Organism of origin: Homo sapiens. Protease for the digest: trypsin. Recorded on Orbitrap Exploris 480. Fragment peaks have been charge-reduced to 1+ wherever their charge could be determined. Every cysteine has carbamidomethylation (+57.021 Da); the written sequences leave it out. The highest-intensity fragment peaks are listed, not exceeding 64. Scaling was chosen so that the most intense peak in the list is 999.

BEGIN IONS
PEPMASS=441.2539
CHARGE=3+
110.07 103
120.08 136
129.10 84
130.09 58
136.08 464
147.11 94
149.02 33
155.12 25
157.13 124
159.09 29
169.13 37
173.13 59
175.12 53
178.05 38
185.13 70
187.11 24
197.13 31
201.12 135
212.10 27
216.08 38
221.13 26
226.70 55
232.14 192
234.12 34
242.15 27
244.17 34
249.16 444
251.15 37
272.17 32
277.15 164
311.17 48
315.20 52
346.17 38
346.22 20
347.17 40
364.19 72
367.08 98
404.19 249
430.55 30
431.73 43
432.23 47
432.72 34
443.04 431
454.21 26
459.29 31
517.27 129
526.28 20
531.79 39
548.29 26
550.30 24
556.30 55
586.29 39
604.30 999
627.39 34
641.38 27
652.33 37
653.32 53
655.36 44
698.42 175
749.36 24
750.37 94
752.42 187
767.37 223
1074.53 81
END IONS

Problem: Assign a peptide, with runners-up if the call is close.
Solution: ILHQEELIAQK
Estimated probability: 95%
Other candidates: none in contention

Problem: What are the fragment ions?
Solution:
* 110.07 = imm(H)
* 129.10 = y1-H2O+
* 130.09 = y1-NH3+
* 147.11 = y1+
* 311.17 = b5++
* 432.23 = b7++
* 459.29 = y4+
* 548.29 = y9++
* 604.30 = b5-NH3+
* 750.37 = b6+

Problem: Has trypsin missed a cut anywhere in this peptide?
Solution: Count: 0.

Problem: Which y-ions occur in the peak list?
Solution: y1, y4 and y9.

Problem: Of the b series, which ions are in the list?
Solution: b5, b6 and b7.

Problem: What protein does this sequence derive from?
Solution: SURP and G-patch domain-containing protein 1 (SUGP1, Q8IWZ8), residues 32 to 42.